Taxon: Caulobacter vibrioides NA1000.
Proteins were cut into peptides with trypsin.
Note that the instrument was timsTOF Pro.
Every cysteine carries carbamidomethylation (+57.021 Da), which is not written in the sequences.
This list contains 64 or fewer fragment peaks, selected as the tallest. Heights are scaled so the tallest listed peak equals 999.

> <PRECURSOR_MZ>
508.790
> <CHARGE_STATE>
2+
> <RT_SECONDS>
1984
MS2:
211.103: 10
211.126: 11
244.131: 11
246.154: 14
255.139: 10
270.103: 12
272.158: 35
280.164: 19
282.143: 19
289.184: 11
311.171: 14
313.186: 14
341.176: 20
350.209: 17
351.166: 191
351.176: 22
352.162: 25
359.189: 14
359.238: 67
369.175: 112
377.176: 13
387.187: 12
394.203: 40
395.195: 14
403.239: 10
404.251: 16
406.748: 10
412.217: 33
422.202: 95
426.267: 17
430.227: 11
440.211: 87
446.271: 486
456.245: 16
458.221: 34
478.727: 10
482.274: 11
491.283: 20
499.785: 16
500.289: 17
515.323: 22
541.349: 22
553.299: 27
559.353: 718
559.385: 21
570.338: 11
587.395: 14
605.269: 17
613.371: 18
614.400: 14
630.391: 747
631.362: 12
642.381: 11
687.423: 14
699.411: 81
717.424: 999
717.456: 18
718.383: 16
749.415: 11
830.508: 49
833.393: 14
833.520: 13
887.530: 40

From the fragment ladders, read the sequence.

From precursor m/z 508.790 and charge 2+, the neutral mass comes to 1015.565 Da.

y ladder, read from the C-terminal end, beginning with water plus a proton (19.018):
y2 246.154: +227.136 = a mass that would fit A + R, or L/I + N, or Q + V
y3 359.238: +113.084 = L/I
y4 446.271: +87.033 = S
y5 559.353: +113.082 = L/I
y6 630.391: +71.038 = A
y7 717.424: +87.033 = S
y8 830.508: +113.084 = L/I
y9 887.530: +57.022 = G
Gap from the last y ion to MH+: 129.04 = E

b series | from N-terminus | start H+ (1.007):
b ion 387.187: +386.180 = an unassigned stretch
b ion 458.221: +71.034 = A

Reading, N- to C-terminus: EGLSALSL<gap 227.136> (unresolved stretches are given as masses). Read L as L or I.

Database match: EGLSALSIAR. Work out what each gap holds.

227.136 = AR (calculated 227.138)
The peptide's calculated mass is 1015.566 Da.

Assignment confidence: 99%
Assigned peaks: {"246.154": "y2", "272.158": "a3", "282.143": "b3-18", "350.209": "y7-18^2", "359.189": "a4", "359.238": "y3", "369.175": "b4-18", "387.187": "b4", "406.748": "y8-18^2", "430.227": "a5", "440.211": "b5-18", "446.271": "y4", "458.221": "b5", "499.785": "parent-18^2", "500.289": "parent-18^2 isotope", "541.349": "y5-18", "553.299": "b6-18", "559.353": "y5", "613.371": "y6-17", "630.391": "y6", "699.411": "y7-18", "717.424": "y7", "830.508": "y8", "887.530": "y9"}